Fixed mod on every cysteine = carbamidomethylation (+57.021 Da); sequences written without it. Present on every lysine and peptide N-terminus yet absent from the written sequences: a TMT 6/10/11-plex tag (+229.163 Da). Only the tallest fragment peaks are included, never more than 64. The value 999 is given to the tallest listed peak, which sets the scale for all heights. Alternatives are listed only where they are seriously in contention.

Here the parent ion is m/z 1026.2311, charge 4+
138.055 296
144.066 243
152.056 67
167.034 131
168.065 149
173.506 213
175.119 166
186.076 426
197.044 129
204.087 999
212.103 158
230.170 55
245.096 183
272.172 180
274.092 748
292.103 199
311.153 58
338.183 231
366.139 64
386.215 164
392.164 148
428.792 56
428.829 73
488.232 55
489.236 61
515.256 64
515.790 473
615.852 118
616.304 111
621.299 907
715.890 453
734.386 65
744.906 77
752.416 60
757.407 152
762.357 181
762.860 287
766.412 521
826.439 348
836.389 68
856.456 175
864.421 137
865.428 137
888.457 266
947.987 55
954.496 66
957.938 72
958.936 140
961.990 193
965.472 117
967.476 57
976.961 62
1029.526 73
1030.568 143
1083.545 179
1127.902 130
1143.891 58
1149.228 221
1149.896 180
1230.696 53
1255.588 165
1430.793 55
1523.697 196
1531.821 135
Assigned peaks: y1 +R 175.12; y2 +P 272.17; y3 +N 386.22; y4 +E 515.26; y5 +T 616.30; y7 +PL 826.44; y8 +Q 954.50; y9 +E 1083.55; y11 +GD 1255.59; y14 +PGN 1523.70; y14++ 762.36; y17++ +PM[Oxidation]F 957.94; b5 1030.57; b5++ 515.79; b7 +LS 1230.70; b7++ 615.85; b9++ +AE 715.89; b10 +T 1531.82; b10++ 766.41; b12++ +PM[Oxidation] 888.46; b13++ +F 961.99; b10-H2O++ 757.41; HexNAc fragment 138.06; HexNAc fragment 144.07; HexNAc-2H2O 168.07; HexNAc-H2O 186.08; HexNAc 204.09; NeuAc-H2O 274.09; NeuAc 292.10; HexHexNAc 366.14; Y0+++ 1149.23; int NP 212.10; int PM[Oxidation] 245.10; int PM[Oxidation]F 392.16; whole tag 230.17; y14++ isotope 762.86
Proposed sequence: ACKPDLSAETPM[Oxidation]FPGNGDEQPLTENPR with O-linked sugar of composition HexNAc1Hex1NeuAc1 (+656.228 Da); the site is not settled [0.90]

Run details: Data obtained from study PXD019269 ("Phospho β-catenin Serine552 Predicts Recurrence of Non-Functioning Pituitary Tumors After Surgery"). In terms of species, the sample is from Homo sapiens. Recorded for this sample: material: pituitary tumour tissue; clinical group: non-functioning pituitary tumour; extract: TiO2 phosphopeptide enrichment; tmt channels: non-invasive/non-recurrent (126), invasive (127, 129), recurrent (130); fraction: bRPLC fraction 6. Digestion of the proteins employed trypsin. Data were collected with HCD fragmentation on LTQ Orbitrap.